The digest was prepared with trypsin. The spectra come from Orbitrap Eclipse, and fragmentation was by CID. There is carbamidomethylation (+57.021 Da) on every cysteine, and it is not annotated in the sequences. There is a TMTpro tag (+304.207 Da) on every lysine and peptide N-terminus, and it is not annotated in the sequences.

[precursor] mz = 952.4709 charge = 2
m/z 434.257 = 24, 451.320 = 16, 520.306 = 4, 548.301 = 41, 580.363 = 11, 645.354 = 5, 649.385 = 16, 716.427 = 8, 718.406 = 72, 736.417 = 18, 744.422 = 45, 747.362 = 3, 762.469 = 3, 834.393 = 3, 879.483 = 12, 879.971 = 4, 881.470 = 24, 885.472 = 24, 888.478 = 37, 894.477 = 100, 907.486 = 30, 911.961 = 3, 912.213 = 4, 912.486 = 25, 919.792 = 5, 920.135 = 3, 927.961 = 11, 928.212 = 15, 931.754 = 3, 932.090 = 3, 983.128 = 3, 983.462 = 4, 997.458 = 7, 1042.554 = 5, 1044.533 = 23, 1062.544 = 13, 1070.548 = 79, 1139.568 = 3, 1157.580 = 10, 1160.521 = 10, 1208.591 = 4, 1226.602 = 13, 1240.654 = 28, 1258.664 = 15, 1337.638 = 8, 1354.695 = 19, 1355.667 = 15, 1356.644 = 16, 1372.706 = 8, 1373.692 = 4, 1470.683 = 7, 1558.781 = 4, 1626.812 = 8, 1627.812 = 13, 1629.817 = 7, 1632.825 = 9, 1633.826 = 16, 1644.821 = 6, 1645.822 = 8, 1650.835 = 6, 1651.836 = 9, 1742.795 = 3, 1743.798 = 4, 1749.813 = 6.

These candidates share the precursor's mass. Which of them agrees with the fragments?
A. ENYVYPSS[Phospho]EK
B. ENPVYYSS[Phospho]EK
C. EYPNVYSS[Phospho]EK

Choose B, ENPVYYSS[Phospho]EK. Matched b and y ions stand at 10 for A, 15 for B and 10 for C.

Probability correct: 99%
What each peak is: 1070.548 is b(6); 744.422 is b(4); 548.301 is b(2); 907.486 is b(5); 434.257 is b(1); 736.417 is y(4)-H3PO4; 649.385 is y(3)-H3PO4; 451.320 is y(1); 1356.644 is y(8); 1258.664 is y(8)-H3PO4; 1062.544 is y(6)-H3PO4; 1226.602 is b(8)-H3PO4; 580.363 is y(2); 1157.580 is b(7); 1160.521 is y(6); 716.427 is a(4); 1372.706 is y(9)-H3PO4; 997.458 is y(5); 1470.683 is y(9); 1042.554 is a(6); 645.354 is b(3); 520.306 is a(2); 834.393 is y(4); 1139.568 is b(7)-H2O; 747.362 is y(3)